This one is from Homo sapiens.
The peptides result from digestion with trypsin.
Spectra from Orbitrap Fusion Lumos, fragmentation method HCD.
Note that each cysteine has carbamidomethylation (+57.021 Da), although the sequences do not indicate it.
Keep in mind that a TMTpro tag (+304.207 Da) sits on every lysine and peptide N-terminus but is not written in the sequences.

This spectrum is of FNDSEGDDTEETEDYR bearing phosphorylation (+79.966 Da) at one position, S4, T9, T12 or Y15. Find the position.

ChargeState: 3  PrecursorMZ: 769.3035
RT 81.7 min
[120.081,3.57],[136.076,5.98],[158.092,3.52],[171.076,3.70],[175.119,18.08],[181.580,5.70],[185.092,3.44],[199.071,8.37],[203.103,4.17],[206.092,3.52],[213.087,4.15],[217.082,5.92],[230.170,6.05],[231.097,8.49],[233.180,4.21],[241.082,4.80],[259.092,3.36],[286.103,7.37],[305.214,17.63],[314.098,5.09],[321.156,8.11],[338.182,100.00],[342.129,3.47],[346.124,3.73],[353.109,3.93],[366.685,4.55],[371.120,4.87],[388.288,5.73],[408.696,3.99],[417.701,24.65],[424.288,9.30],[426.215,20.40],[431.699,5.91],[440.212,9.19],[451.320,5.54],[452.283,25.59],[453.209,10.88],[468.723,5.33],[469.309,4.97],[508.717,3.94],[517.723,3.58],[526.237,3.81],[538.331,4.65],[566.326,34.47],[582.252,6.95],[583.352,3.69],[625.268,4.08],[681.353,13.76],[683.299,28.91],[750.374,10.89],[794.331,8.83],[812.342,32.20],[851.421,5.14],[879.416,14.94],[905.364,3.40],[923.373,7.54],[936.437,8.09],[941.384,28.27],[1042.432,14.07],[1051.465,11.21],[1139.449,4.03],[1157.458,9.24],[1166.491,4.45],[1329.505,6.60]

The modification resides on S4; written in full, FNDS[Phospho]EGDDTEETEDYR. Ion evidence (y8 at 1042.432, y9 at 1157.458 and y11 at 1329.505) fits S4, not T9. y5 at 683.299, y6 at 812.342 and y7 at 941.384 will fit S4 but will not fit T12. The fragment evidence, y2 at 338.182, y5 at 683.299 and y6 at 812.342, agrees with S4 but not with Y15.

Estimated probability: 0.99
Peak labels: 175.119 (y1), 338.182 (y2), 453.209 (y3), 582.252 (y4), 683.299 (y5), 812.342 (y6), 941.384 (y7), 1042.432 (y8), 1157.458 (y9), 1329.505 (y11), 452.283 (b1), 566.326 (b2), 681.353 (b3), 158.092 (y1-NH3), 321.156 (y2-NH3), 794.331 (y6-H2O), 923.373 (y7-H2O), 1139.449 (y9-H2O), 750.374 (b4-H3PO4), 879.416 (b5-H3PO4), 936.437 (b6-H3PO4), 1051.465 (b7-H3PO4), 1166.491 (b8-H3PO4), 424.288 (a1), 538.331 (a2), 199.071 (internal DT-H2O), 203.103 (internal TE-CO), 213.087 (internal TE-H2O), 217.082 (internal DT), 231.097 (internal TE), 241.082 (internal EE-H2O), 259.092 (internal EE), 346.124 (internal DTE), 120.081 (imm F), 136.076 (imm Y), 305.214 (tag ion)